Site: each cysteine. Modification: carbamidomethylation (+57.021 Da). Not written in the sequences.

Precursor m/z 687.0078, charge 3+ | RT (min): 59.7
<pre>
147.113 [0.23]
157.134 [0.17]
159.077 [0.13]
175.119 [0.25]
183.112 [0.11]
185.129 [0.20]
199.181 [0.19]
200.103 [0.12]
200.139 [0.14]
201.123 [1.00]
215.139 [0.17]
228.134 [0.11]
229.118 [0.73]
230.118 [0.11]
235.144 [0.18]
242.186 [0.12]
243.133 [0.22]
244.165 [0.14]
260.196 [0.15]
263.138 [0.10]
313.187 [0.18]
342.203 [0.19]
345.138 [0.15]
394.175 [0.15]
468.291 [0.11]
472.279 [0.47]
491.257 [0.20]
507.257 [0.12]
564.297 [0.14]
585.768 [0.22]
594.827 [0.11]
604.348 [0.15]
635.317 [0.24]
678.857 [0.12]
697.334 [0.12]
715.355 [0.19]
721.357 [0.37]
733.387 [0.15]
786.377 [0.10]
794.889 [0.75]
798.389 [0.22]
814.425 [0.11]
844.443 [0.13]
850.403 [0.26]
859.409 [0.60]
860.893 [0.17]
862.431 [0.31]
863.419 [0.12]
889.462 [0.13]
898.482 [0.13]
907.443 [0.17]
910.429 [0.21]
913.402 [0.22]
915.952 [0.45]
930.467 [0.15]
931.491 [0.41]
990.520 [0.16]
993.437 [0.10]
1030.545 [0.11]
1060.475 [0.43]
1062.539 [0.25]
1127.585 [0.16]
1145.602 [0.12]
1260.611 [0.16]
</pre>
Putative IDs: {"DLLEFANEHKEELGSATR": "99%"}
Modifications: none
Calculated monoisotopic mass: 2058.0018 Da
Mass error: -0.1 ppm
Matched intensity: 47%
Bond coverage: 11 of 17
Observed mass: 2058.002 Da
Matched peaks: 201.12 (a2), 794.89 (y14++), 229.12 (b2), 859.41 (y15++), 915.95 (y16++), 721.36 (y13++), 862.43 (y8), 850.40 (y15-H2O++), 175.12 (y1), 243.13 (internal LE), 491.26 (y5), 342.20 (b3), 907.44 (y16-NH3++), 215.14 (internal LE-CO), 990.52 (y9), 1127.59 (y10), 604.35 (y6), 733.39 (y7), 564.30 (y10++), 159.08 (internal SA), 786.38 (b7-NH3)
Probable second peptide in the scan: LAQFDYGALCSK, 2+, precursor 686.83. Ions: 147.11 (y1), 185.13 (b2), 313.19 (b3), 394.18 (y3), 507.26 (y4), 635.32 (y6), 1060.48 (y9)

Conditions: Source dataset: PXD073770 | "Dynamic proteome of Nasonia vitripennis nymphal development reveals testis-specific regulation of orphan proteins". The sample originates from Nasonia vitripennis. The digestion used trypsin. MS used: Q Exactive HF.